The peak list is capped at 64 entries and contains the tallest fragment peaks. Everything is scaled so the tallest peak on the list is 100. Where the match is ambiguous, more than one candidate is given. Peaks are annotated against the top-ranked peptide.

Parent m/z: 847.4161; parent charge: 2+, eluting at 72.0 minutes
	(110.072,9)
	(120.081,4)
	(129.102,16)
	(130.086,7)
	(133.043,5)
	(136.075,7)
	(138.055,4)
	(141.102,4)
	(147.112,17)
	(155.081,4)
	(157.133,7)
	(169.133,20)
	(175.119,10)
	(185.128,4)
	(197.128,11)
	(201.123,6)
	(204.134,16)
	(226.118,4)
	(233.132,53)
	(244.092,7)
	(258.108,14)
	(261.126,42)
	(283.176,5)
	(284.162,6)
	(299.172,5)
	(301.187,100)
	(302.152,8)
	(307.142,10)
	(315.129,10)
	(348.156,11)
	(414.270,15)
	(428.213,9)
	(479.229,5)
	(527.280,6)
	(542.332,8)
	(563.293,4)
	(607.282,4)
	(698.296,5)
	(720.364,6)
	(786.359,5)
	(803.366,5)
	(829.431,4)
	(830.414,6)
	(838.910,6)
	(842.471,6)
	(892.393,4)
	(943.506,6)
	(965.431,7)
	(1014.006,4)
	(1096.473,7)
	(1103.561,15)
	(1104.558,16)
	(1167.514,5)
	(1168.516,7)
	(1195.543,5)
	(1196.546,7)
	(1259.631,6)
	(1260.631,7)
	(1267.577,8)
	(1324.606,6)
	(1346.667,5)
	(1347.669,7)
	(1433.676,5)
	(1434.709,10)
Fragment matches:
147.112	y1
204.134	y2
301.187	y3
414.270	y4
542.332	y5
842.471	y8
1103.561	y10
1259.631	y12
1346.667	y13
261.126	b2
348.156	b3
129.102	y1-H2O
130.086	y1-NH3
283.176	y3-H2O
284.162	y3-NH3
197.128	b2-CH4SO
527.280	b6-CH4SO
233.132	a2
838.910	parent-NH3++
155.081	internal-PG
201.123	internal-LS
133.043	imm. C(cam)
1104.558	y10 13C
1260.631	y12 13C
1347.669	y13 13C
Peptide: M[Oxidation]LSSGVC[Carbamidomethyl]TSNVQLPGK 0.99
Mods: oxidation on M1 and carbamidomethylation on C7; Monoisotopic mass: 1692.8175 Da; Mass error: +0.1 ppm; Explained intensity: 60%; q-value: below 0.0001; Source protein: Retinol dehydrogenase 11 (Rdh11, Q9QYF1); Order not fixed by the main ion series: M1-L2, G5-V6, C7-T8, S9-V11
Probable second peptide in the scan: ALNEAC[Carbamidomethyl]ESVIQTAC[Carbamidomethyl]K (2+), giving b2 185.128, b3 299.172, y2 307.142, b4 428.213, y4 479.229, y5 607.282, y6 720.364, y10 1195.543

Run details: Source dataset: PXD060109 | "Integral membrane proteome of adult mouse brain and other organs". Sample species: Mus musculus. Digestion was done with trypsin.